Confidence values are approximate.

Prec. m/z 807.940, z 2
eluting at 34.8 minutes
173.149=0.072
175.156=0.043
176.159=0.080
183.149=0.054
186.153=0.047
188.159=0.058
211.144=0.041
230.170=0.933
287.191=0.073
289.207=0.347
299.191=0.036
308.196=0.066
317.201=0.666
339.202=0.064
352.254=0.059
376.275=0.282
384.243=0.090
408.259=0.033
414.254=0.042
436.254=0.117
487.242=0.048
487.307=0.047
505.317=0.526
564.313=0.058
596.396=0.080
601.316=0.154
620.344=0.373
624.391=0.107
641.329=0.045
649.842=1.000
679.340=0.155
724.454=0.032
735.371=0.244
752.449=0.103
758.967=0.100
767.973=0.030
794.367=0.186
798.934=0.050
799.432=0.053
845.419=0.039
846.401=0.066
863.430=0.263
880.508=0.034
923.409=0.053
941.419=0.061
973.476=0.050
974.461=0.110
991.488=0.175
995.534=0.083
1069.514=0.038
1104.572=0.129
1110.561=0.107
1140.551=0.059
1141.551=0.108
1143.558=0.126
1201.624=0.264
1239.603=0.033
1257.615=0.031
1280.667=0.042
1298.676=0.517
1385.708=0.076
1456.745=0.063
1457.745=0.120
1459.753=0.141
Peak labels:
376.275 → y1
505.317 → y2
620.344 → y3
735.371 → y4
863.430 → y5
991.488 → y6
1104.572 → y7
1201.624 → y8
601.316 → y8^2+
1298.676 → y9
649.842 → y9^2+
317.201 → b1
414.254 → b2
624.391 → b4
752.449 → b5
880.508 → b6
995.534 → b7
1110.561 → b8
1239.603 → b9
487.307 → y2-18
845.419 → y5-18
846.401 → y5-17
973.476 → y6-18
974.461 → y6-17
487.242 → y6-18^2+
1280.667 → y9-18
641.329 → y9-17^2+
289.207 → a1
596.396 → a4
724.454 → a5
798.934 → p-18^2+
799.432 → p-17^2+
183.149 → internal PL-28
211.144 → internal PL
308.196 → internal PPL
339.202 → internal PLQ
436.254 → internal PPLQ
564.313 → internal PPLQQ
679.340 → internal PPLQQD
230.170 → intact tag
First choice: [TMT6plex]-SPPLQQDDEK[TMT6plex]
Probability correct: 99%
Modified residues: a TMT 6/10/11-plex tag on the N-terminus and a TMT 6/10/11-plex tag on K10; Calculated mass: 1613.8666 Da; Explained intensity: 81%

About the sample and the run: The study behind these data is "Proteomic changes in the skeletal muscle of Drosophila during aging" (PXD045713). Sample source (organism): Drosophila melanogaster. Recorded for this sample: run type: fraction series; strain: w1118; material: thorax (skeletal muscle), male; mixed conditions: age 1 week and 8 weeks; fraction: 4. The peptides result from digestion with trypsin. Instrument and fragmentation method: Orbitrap Fusion, HCD.